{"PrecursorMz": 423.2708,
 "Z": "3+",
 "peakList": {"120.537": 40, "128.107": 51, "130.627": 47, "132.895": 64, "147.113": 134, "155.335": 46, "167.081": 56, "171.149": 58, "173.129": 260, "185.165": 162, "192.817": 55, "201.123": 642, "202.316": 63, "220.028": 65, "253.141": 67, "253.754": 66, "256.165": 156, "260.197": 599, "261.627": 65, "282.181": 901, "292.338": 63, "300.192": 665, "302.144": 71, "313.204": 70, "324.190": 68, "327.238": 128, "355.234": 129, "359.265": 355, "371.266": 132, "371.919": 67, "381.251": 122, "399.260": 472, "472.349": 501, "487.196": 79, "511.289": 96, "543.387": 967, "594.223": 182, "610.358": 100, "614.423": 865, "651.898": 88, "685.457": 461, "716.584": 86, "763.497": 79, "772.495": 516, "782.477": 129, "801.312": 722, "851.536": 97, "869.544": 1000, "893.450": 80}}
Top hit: VTVVPSAAALVIK
Confidence: very high
Intensity explained: 76%; Backbone bonds with an ion: 11 of 12; Stretches of unproven order: V1-T2
Fragment matches:
147.113,y1
173.129,a2
201.123,b2
256.165,internal AAL
260.197,y2
282.181,b3-H2O
300.192,b3
355.234,internal AALV
359.265,y3
371.266,a4
381.251,b4-H2O
399.260,b4
472.349,y4
511.289,internal PSAAAL
543.387,y5
614.423,y6
685.457,y7
772.495,y8
851.536,y9-H2O
869.544,y9

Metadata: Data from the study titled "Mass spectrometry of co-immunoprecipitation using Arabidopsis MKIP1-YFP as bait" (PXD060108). organism=Arabidopsis thaliana. Conditions of this sample: strain: Col-0; extract: anti-YFP co-immunoprecipitate. Digested with trypsin. Instrument: Q Exactive. Fragment peaks have been charge-reduced to 1+ wherever their charge could be determined.